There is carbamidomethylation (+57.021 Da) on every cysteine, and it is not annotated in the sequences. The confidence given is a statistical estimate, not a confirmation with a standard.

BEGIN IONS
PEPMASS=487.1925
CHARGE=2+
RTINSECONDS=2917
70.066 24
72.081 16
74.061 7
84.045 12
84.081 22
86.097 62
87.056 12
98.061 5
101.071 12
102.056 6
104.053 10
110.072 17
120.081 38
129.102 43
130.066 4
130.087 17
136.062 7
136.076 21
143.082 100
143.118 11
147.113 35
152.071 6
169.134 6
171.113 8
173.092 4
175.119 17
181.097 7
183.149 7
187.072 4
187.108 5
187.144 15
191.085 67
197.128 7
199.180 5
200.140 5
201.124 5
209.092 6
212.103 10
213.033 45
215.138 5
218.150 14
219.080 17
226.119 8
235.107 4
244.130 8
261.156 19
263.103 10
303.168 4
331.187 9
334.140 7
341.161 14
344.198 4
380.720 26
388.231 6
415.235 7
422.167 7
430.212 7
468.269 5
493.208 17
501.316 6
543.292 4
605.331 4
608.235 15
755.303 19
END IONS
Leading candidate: SMFDACN(+0.98)K, high
Modifications: deamidation on N7
Elemental formula: C39H60N10O15S2
Calculated mass: 972.3681 Da
Backbone bonds with an ion: 5 of 7
Protein: ATP synthase F(0) complex subunit B1, mitochondrial (asb-1, Q20053)
Residues: 60-67
Order not shown by the fragments: S1-M2, C6-N7
Peak assignments: 147.11 (y1) | 422.17 (y3) | 493.21 (y4) | 608.24 (y5) | 755.30 (y6) | 219.08 (b2) | 129.10 (y1-18) | 130.09 (y1-17) | 244.13 (y2-18) | 191.09 (a2) | 334.14 (internal FDA) | 84.08 (immonium K-17) | 104.05 (immonium M) | 120.08 (immonium F)

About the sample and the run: Species listed for the study: Caenorhabditis elegans and Homo sapiens. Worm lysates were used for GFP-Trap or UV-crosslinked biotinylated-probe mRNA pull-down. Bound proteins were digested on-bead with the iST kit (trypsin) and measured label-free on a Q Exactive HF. Protein digestion was performed with trypsin. The instrument was Q Exactive HF, and the fragmentation method was HCD.